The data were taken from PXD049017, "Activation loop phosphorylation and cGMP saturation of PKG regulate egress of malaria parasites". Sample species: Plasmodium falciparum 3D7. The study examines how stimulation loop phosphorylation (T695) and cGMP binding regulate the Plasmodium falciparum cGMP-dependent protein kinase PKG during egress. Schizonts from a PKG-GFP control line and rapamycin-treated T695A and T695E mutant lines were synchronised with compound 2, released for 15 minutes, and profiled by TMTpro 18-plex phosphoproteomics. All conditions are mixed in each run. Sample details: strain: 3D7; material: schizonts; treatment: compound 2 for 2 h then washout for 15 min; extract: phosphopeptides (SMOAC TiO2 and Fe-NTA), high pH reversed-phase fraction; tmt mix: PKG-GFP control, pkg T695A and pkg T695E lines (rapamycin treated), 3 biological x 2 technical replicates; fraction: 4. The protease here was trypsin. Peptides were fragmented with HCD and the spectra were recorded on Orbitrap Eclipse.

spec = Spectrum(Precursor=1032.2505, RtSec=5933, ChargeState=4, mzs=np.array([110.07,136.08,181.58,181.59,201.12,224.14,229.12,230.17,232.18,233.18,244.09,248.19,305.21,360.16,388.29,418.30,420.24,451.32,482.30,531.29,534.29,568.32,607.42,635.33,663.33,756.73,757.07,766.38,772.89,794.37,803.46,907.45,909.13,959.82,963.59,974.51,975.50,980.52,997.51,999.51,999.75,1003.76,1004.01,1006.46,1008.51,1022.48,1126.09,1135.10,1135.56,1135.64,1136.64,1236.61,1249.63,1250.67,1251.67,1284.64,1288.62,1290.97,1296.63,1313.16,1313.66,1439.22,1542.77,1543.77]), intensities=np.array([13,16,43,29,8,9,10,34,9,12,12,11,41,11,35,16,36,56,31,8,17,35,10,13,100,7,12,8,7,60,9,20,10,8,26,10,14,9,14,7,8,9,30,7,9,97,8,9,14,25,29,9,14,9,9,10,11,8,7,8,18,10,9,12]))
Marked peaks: 451.32 y1 +K[TMTpro]; 607.42 y2 +R; 963.59 y5 +NLE; 482.30 y5++; 1135.64 y7 +GD; 568.32 y7++; 1250.67 y8 +D; 1542.77 y10 +YE; 420.24 b1 +[TMTpro]-D; 534.29 b2 +N; 663.33 b3 +E; 794.37 b4 +M; 907.45 b5 +L; 1022.48 b6 +D; 1135.56 b7 +I; 1236.61 b8 +T; 635.33 a3; 766.38 a4; 201.12 internal LD-CO; 229.12 internal LD; 244.09 internal NE; 360.16 internal MLD; 136.08 imm(Y); 305.21 intact tag; 1136.64 y7 iso1; 1251.67 y8 iso1; 1543.77 y10 iso1
Proposed sequence: [TMTpro]-DNEMLDITS[Phospho]VGANDEYK[TMTpro]YEDGDNLERK[TMTpro], tentative, 60%; [TMTpro]-DNEMLDITSVGANDEY[Phospho]K[TMTpro]YEDGDNLERK[TMTpro], speculative, 30%
Same sequence; the site is what is uncertain.
Protein match: Chromodomain-helicase-DNA-binding protein 1 homolog, putative (PF3D7_1023900, Q8IJG6)
Organism: Plasmodium falciparum
Neutral mass: 4124.973 Da